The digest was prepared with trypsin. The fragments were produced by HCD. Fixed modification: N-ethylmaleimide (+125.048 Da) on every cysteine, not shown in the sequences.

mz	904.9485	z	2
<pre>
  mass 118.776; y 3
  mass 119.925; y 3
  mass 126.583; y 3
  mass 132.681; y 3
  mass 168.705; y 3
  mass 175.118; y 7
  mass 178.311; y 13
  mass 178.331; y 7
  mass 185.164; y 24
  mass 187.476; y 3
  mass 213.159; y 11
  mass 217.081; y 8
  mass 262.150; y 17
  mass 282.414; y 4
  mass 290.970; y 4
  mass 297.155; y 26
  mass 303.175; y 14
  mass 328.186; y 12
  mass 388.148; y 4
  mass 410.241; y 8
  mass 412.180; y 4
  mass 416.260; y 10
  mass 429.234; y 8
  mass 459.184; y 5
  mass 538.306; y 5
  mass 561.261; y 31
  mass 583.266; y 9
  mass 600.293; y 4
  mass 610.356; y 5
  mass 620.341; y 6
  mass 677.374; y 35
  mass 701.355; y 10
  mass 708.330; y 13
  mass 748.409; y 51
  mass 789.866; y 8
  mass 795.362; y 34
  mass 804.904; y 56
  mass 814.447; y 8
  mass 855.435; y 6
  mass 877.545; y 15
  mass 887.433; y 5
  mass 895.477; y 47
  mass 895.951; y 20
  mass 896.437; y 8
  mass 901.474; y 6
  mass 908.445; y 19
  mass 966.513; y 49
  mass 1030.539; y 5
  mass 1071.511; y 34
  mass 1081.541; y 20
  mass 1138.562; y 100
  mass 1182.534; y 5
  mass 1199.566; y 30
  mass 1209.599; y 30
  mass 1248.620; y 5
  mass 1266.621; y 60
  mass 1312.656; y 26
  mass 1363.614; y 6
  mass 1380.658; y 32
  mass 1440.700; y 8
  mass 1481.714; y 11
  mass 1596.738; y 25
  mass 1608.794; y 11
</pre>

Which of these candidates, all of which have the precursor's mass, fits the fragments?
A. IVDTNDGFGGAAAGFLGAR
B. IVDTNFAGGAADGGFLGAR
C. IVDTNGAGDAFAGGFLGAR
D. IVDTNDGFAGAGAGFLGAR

IVDTNGAGDAFAGGFLGAR, option C.

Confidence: 0.99
Peaks accounted for: y1 175.118, y3 303.175, y4 416.260, y7 677.374, y8 748.409, y9 895.477, y10 966.513, y11 1081.541, y12 1138.562, y13 1209.599, y14 1266.621, y15 1380.658, y16 1481.714, y17 1596.738, b2 213.159, b3 328.186, b4 429.234, b6 600.293, y14-H2O 1248.620, y17-H2O²⁺ 789.866, b6-NH3 583.266, a2 185.164, parent-H2O²⁺ 895.951, parent-NH3²⁺ 896.437, int. DT 217.081, int. DTNG 388.148